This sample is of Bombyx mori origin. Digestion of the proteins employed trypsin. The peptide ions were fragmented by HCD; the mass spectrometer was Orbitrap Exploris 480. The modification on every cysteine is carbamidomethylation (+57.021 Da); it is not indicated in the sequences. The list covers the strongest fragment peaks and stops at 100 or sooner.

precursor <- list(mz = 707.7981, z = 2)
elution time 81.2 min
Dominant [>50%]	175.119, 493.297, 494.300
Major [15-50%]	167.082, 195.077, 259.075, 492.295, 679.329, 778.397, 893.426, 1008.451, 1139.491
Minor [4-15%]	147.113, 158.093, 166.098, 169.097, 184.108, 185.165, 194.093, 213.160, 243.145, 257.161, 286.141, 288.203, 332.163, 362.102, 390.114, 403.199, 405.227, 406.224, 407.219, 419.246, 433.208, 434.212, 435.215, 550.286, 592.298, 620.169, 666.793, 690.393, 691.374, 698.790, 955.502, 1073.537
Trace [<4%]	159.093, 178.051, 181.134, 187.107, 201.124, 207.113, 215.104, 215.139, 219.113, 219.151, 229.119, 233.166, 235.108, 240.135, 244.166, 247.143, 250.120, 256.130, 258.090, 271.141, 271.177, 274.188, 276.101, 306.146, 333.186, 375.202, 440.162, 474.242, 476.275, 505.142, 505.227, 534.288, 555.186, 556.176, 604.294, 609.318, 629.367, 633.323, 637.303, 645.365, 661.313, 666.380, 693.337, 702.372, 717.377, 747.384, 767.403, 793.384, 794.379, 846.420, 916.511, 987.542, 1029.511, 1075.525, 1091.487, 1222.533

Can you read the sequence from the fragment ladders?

The neutral mass is 1413.582 Da for the 2+ precursor at m/z 707.7981.

Here is the y series, read from the C-terminus and starting from water plus a proton (19.018):
y1 175.119: +156.101 = R
y2 288.203: +113.084 = L/I
y3 419.246: +131.043 = M
y4 550.286: +131.040 = M
y5 679.329: +129.043 = E
y6 778.397: +99.068 = V
y7 893.426: +115.029 = D
y8 1008.451: +115.025 = D
y9 1139.491: +131.040 = M
Last y ion to whole peptide (MH+): 275.10 = a gap, perhaps M(+15.99) + Q

That gives (275.10 Da)MDDVEMMLR; these steps do not settle the rest. L stands for leucine or isoleucine, which have the same mass.

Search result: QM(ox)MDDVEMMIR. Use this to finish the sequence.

- QM(ox): calculated 275.094, observed 275.10
The peptide's calculated mass is 1413.576 Da.

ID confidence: firm, 99%
Identified fragments:
158.093 → y1-17
175.119 → y1
258.090 → b2-18
259.075 → b2-17
271.177 → y2-17
276.101 → b2
288.203 → y2
362.102 → internal MDD
390.114 → b3-17
419.246 → y3
505.142 → b4-17
550.286 → y4
620.169 → b5-17
661.313 → y5-18
679.329 → y5
698.790 → precursor-18(2+)
778.397 → y6
893.426 → y7
1008.451 → y8
1139.491 → y9
1222.533 → y10-64